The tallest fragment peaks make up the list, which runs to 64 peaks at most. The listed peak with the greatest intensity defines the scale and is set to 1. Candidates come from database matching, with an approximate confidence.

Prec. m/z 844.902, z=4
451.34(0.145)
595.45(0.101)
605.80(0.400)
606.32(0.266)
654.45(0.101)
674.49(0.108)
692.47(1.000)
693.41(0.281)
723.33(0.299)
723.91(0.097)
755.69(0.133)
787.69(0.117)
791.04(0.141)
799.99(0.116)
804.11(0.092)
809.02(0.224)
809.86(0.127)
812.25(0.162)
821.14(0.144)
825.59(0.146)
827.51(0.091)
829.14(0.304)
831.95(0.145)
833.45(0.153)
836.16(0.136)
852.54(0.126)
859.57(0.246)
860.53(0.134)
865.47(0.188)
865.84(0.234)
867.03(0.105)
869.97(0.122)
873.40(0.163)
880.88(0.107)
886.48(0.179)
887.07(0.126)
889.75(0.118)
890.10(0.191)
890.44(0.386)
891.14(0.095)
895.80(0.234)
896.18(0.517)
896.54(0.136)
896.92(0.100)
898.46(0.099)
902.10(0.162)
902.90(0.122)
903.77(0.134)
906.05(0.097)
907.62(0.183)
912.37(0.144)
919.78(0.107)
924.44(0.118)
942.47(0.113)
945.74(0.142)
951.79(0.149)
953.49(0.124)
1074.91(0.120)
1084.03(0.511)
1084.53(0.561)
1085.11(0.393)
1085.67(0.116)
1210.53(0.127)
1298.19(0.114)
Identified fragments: 451.34: y1 | 595.45: y3 | 692.47: y4 | 852.54: y5 | 953.49: y6 | 1210.53: y8 | 605.80: y8²⁺ | 869.97: y12²⁺ | 942.47: b6 | 1084.03: b16²⁺ | 896.18: b20³⁺ | 924.44: b6-H2O | 693.41: y4+i
Ranking: {"(+304.21)-MAHQLGHNLGM(+15.99)QHDEFPC(+57.02)TC(+57.02)PSGK(+304.21)": "70%", "(+304.21)-M(+15.99)AHQLGHNLGMQHDEFPC(+57.02)TC(+57.02)PSGK(+304.21)": "15%"}
Protein match: ADAM metallopeptidase domain 7 (ADAM7, A0A5K1VF20) | Protein's organism: Macaca mulatta

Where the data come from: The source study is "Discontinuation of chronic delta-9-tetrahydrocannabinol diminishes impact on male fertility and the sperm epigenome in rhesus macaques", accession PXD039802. The sample is from Macaca mulatta. Adult male rhesus macaques consumed daily THC edibles with stepwise dose increases, then stopped THC; each animal served as its own control. Seminal fluid was sampled before THC, at moderate and heavy THC doses, and after discontinuation, and compared by TMT quantitative proteomics. Recorded for this sample: run type: fraction series; material: seminal fluid; mixed conditions: pre-THC, moderate THC, heavy THC and post-discontinuation samples plus pooled reference. The proteins were cleaved with trypsin. The spectra were recorded on Orbitrap Fusion. Fragment tolerance: 0.5 m/z.